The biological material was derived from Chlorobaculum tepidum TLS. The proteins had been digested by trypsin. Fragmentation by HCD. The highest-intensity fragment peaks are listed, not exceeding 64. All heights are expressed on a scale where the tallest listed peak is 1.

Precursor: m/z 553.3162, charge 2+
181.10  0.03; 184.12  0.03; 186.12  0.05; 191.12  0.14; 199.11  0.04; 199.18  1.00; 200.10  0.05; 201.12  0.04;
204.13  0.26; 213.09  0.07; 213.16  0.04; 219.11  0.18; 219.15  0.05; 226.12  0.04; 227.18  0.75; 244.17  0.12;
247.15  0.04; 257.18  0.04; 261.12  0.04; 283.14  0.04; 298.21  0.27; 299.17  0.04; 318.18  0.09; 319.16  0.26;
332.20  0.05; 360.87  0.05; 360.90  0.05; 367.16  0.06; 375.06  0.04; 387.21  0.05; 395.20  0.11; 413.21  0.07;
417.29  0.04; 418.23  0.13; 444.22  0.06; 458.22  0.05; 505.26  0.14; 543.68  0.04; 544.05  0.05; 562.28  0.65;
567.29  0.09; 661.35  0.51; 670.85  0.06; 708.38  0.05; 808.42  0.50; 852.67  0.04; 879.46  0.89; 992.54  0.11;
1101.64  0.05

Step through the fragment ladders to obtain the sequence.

The precursor's neutral mass is 1104.618 Da, given m/z 553.3162 and charge 2+.

y-ion series, C-terminus onward, starting at 19.018 (water plus a proton):
y2 204.13: +185.11 = maybe G + K; order not shown
y3 319.16: +115.03 = D
y4 418.23: +99.07 = V
y5 505.26: +87.03 = S
y6 562.28: +57.02 = G
y7 661.35: +99.07 = V
y8 808.42: +147.07 = F
y9 879.46: +71.04 = A
y10 992.54: +113.08 = L/I
From the last y ion to the whole peptide (MH+): 113.09 = L/I

b ions, from the N-terminus, starting at a proton (1.007):
b2 227.18: +226.17 = maybe L/I + L/I
b3 298.21: +71.03 = A

Sequence with mass gaps: LLAFVGSVD{185.11}. Leu and Ile weigh the same, so both are written L.

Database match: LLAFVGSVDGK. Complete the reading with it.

- GK: calculated 185.116, observed 185.11
The whole peptide comes to 1104.618 Da, against 1104.618 measured.

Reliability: 99%
Explained peaks:
186.12  y2-18
191.12  int AF-28
199.18  a2
204.13  y2
219.11  int AF
219.15  int FV-28
227.18  b2
247.15  int FV
298.21  b3
318.18  int AFV
319.16  y3
332.20  int LAF
418.23  y4
505.26  y5
562.28  y6
661.35  y7
808.42  y8
879.46  y9
992.54  y10